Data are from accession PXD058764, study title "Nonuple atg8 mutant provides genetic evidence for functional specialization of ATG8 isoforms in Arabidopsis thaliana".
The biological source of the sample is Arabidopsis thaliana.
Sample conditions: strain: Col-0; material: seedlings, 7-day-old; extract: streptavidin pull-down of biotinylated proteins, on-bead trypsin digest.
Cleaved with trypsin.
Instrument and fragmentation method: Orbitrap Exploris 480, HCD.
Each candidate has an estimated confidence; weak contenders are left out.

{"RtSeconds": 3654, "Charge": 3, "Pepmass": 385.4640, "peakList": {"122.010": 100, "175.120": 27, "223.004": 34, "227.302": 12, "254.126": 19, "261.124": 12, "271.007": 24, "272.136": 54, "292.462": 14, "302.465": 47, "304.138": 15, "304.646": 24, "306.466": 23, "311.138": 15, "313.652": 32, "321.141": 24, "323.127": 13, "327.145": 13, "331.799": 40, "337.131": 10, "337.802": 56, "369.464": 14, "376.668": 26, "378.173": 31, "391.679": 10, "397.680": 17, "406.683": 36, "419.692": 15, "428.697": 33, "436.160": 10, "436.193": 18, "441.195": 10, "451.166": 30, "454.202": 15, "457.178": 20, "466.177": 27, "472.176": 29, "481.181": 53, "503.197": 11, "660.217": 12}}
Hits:
1. C(mmts)C(mmts)TESLVNR + a calcium ion in place of two protons (+37.947 Da) (site open) 90%
Assigned peaks: 122.010 a1 | 175.120 y1 | 271.007 a2 | 272.136 y2-NH3 | 378.173 y6^2 | 419.692 y7-H2O^2 | 428.697 y7^2 | 503.197 y8^2